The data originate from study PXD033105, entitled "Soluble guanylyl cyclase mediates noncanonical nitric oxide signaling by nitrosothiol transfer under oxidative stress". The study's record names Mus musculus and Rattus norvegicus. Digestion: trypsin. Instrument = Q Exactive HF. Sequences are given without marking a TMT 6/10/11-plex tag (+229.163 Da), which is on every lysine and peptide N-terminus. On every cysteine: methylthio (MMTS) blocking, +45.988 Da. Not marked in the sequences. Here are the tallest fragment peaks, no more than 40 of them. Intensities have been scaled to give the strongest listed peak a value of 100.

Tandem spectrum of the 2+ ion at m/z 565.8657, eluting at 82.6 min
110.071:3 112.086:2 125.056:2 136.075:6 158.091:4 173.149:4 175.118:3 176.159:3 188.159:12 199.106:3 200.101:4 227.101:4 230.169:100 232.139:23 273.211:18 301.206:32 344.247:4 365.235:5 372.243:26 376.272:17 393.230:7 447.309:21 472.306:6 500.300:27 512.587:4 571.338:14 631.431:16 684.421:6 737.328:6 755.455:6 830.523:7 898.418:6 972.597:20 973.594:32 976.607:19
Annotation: 230.17 intact tag, 301.21 b1, 500.30 b3, 372.24 b2, 447.31 y2, 273.21 a1, 376.27 y1, 631.43 y4, 571.34 b4, 830.52 y6, 755.46 b6, 472.31 a3, 684.42 b5, 200.10 internal AQ, 344.25 a2
Call: AAQALAK (confidence 99%)
Chemical formula: C45[13C]8H93N11[15N]2O13 | Monoisotopic mass: 1129.7225 Da | Mass error: -5.0 ppm | Intensity explained: 64% | Backbone bonds with an ion: 6 of 6 | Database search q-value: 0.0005 | Observed mass: 1129.717 Da | Residues the ladder does not order: none